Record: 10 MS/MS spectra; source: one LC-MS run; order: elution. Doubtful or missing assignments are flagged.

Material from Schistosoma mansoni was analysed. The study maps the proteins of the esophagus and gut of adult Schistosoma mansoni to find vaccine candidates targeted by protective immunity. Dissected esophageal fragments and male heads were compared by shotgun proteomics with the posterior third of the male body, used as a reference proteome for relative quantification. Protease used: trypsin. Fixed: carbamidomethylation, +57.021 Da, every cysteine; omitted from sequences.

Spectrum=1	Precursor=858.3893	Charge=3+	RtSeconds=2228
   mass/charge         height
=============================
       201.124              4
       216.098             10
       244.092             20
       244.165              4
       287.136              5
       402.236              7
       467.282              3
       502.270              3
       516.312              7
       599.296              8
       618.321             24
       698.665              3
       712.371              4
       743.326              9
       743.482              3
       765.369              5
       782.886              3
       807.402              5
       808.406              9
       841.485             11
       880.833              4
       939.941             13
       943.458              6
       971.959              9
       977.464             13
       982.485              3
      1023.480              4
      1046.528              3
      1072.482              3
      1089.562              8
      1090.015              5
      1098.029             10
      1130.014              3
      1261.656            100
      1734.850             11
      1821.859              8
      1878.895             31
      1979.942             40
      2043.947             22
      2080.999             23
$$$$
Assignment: GDAANTTGSSM(+15.99)STDKRPFDENTVR
Est. probability: 0.90
Runners-up: none
Backbone bonds with an ion: 8 of 23
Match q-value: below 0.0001
Residues whose order the peaks leave open: G1-A3, N5-T6, G8-M11, S12-D14, K15-R16, P17-D19, E20-R24
Interpreted peaks: {"201.124": "internal TV", "216.098": "a3", "244.092": "b3", "287.136": "internal ANT", "618.321": "y5", "782.886": "y13++", "971.959": "y17++", "977.464": "y8", "1130.014": "y20++", "1261.656": "y10", "1821.859": "y16-CH4SO", "1878.895": "y17-CH4SO", "1979.942": "y18-CH4SO", "2043.947": "y18"}

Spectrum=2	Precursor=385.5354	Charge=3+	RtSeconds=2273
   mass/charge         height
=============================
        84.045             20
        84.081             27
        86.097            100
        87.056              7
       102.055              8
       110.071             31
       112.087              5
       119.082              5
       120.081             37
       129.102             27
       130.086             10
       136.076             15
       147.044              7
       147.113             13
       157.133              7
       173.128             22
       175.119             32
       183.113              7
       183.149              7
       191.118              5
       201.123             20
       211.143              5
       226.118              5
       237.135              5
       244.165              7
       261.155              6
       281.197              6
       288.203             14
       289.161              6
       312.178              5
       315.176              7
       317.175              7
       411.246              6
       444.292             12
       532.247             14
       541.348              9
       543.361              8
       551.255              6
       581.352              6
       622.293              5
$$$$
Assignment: TQVHWEINK
Est. probability: 0.90
Runners-up: none
Backbone bonds with an ion: 2 of 8
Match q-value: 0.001
Residues whose order the peaks leave open: T1-I7
Interpreted peaks: {"84.045": "E-H2O immonium", "84.081": "K-NH3 immonium", "86.097": "L/I immonium", "87.056": "N immonium", "102.055": "E immonium", "110.071": "H immonium", "129.102": "y1-H2O", "130.086": "y1-NH3", "147.113": "y1", "261.155": "y2"}

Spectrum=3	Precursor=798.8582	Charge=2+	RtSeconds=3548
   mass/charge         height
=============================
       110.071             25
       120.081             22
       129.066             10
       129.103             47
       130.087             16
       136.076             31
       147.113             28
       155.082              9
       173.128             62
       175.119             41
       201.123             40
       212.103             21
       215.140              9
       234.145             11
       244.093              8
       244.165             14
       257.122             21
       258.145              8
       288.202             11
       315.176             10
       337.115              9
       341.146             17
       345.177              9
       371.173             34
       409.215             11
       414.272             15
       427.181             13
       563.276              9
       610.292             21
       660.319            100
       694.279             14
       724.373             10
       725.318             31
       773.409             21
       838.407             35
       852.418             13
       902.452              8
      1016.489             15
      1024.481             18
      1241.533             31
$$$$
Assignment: GQAVGCGDNVTESFR
Est. probability: 0.90
Runners-up: none
Backbone bonds with an ion: 6 of 14
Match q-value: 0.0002
Residues whose order the peaks leave open: G1-A3, G5-C6, G7-D8, N9-E12, S13-F14
Interpreted peaks: {"120.081": "F immonium", "175.119": "y1", "257.122": "b3", "409.215": "y3", "852.418": "y7", "1024.481": "y9", "1241.533": "y11"}

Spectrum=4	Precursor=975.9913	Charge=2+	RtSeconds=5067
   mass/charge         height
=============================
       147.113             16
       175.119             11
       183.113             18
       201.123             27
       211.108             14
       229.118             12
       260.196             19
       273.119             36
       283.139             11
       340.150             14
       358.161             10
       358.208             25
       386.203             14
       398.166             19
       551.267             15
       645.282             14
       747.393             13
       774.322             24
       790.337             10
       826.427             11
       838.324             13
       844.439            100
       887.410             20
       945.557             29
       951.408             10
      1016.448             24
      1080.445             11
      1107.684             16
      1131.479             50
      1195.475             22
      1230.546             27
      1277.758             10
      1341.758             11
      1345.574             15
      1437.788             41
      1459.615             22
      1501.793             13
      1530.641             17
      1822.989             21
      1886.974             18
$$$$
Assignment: SGAGICSM(+15.99)GVM(+15.99)RPELIIK
Est. probability: 0.60
Runners-up: none
Interpreted peaks: {"147.113": "y1", "260.196": "y2", "273.119": "b4", "358.208": "a5", "386.203": "b5", "1107.684": "y10-CH4SO", "1341.758": "y12-CH4SO", "1501.793": "y13-CH4SO"}
Likely interfering peptide: EVEANDVDEIEEEEM(+15.99)R (2+), giving y1 175.119, b2 229.118, b3 358.161, y6 838.324, y7 951.408, y8 1080.445, y9 1195.475

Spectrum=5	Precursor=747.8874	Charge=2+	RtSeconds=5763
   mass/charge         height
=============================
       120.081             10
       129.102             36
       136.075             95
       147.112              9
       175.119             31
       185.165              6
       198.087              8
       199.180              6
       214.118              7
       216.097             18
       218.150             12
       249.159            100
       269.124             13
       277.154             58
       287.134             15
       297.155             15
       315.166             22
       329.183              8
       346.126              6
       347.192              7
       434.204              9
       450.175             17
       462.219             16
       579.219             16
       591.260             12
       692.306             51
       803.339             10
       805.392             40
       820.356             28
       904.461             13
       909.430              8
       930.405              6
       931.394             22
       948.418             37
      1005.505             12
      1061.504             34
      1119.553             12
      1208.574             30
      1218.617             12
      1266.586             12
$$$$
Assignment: YLVNTVLTEDEAK
Est. probability: 0.99
Runners-up: none
Backbone bonds with an ion: 11 of 12
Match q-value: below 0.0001
Residues whose order the peaks leave open: Y1-L2
Interpreted peaks: {"129.102": "y1-H2O", "136.075": "Y immonium", "147.112": "y1", "198.087": "internal NT-H2O", "214.118": "internal VN", "216.097": "internal NT", "218.150": "y2", "249.159": "a2", "277.154": "b2", "297.155": "internal VNT-H2O", "315.166": "internal VNT", "329.183": "y3-H2O", "346.126": "internal TED", "347.192": "y3", "462.219": "y4", "591.260": "y5", "692.306": "y6", "805.392": "y7", "904.461": "y8", "1005.505": "y9", "1119.553": "y10", "1218.617": "y11"}
Likely interfering peptide: ASQFLQQLECDR (2+), giving y1 175.119, b3 287.134, b4 434.204, y3 450.175, y4 579.219, y6 820.356, y7 948.418, y8 1061.504, y9 1208.574

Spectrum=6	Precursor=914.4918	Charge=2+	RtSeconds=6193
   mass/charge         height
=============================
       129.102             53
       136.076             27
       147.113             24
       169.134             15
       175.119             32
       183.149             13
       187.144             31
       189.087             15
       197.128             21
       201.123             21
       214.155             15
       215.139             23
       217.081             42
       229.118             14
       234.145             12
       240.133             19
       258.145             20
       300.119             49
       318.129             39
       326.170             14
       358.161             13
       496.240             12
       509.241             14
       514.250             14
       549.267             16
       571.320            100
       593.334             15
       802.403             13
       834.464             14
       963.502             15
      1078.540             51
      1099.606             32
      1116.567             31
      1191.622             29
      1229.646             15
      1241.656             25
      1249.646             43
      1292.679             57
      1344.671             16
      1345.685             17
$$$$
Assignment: IGSLIDITNSKDPEGLR
Est. probability: 0.90
Runners-up: none
Backbone bonds with an ion: 6 of 16
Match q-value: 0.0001
Residues whose order the peaks leave open: I1-S3, T8-D12, P13-L16
Interpreted peaks: {"175.119": "y1", "240.133": "b3-H2O", "258.145": "b3", "571.320": "y5", "1116.567": "y10", "1229.646": "y11", "1344.671": "y12", "1345.685": "y12 13C"}

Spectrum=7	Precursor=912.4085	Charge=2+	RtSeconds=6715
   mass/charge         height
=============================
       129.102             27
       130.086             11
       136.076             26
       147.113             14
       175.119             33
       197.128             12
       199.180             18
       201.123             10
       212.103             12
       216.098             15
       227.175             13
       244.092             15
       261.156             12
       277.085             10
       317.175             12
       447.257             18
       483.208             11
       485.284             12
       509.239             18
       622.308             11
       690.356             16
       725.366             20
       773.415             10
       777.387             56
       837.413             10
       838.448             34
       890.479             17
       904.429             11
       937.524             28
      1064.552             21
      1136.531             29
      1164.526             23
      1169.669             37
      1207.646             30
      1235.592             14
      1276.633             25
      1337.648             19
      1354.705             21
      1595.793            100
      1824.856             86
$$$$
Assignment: (-17.03)-QLEEM(+15.99)EEVSQITM(+15.99)NK
Est. probability: 0.90
Runners-up: none
Backbone bonds with an ion: 5 of 14
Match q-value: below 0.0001
Residues whose order the peaks leave open: Q1-E4, M5-V8, S9-I11, T12-M13
Interpreted peaks: {"129.102": "y1-H2O", "130.086": "y1-NH3", "147.113": "y1", "197.128": "a2", "261.156": "y2", "483.208": "b4", "509.239": "y4", "773.415": "y7-CH4SO", "837.413": "y7"}
Likely interfering peptide: IIDQFGNVVLHNAVER (2+), giving y1 175.119, b2 227.175, y6 725.366, y7 838.448, y8 937.524, y11 1207.646

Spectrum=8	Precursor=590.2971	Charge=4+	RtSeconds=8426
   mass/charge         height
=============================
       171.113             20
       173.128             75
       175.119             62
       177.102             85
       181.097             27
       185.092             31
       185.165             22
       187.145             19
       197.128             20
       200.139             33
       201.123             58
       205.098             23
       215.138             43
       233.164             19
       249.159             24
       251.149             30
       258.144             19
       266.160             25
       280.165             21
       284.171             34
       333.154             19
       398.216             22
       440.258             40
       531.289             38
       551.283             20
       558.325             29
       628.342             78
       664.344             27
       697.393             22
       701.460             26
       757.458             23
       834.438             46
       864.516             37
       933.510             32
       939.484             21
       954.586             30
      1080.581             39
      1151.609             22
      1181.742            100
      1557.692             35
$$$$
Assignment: GFSSDPTFPSLAAFVHYHIHK
Est. probability: 0.90
Runners-up: none
Backbone bonds with an ion: 6 of 20
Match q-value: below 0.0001
Residues whose order the peaks leave open: G1-F2, S3-A12, H16-I19, H20-K21
Interpreted peaks: {"177.102": "a2", "205.098": "b2", "266.160": "y2-H2O", "284.171": "y2", "834.438": "y6", "933.510": "y7", "1080.581": "y8", "1151.609": "y9"}

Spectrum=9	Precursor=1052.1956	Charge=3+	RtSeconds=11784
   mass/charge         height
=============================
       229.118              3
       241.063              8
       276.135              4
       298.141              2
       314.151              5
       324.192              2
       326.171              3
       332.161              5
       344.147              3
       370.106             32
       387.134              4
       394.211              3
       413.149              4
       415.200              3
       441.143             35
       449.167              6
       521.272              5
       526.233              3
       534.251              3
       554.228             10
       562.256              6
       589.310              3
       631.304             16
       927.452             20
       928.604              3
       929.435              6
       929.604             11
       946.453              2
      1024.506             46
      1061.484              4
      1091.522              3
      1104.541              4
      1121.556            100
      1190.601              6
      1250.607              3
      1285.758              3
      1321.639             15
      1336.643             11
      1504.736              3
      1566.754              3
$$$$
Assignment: AFDDIVQPIISSLYQQSGAPPPAQPETER
Est. probability: 0.90
Runners-up: none
Backbone bonds with an ion: 8 of 28
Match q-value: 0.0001
Residues whose order the peaks leave open: A1-D4, V6-Q16, S17-A19, P22-Q24, E26-R29
Interpreted peaks: {"229.118": "internal DI", "344.147": "internal DDI", "394.211": "internal PPAQ", "449.167": "b4", "534.251": "y4", "562.256": "b5", "631.304": "y5", "927.452": "y8", "1024.506": "y9", "1104.541": "y10-NH3", "1121.556": "y10", "1336.643": "y13"}

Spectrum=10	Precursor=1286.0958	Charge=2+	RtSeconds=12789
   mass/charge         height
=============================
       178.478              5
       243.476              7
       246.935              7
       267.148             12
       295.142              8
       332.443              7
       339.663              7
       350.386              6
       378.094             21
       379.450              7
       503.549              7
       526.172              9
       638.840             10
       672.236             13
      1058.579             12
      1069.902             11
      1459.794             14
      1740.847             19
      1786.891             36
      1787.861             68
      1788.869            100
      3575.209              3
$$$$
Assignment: FFM(+15.99)DDIPDDTGMILVNVFYFR
Est. probability: 0.60
Runners-up: none
Interpreted peaks: {"267.148": "a2", "295.142": "b2", "378.094": "internal M(+15.99)DD", "672.236": "b5", "1459.794": "y12", "1786.891": "y15"}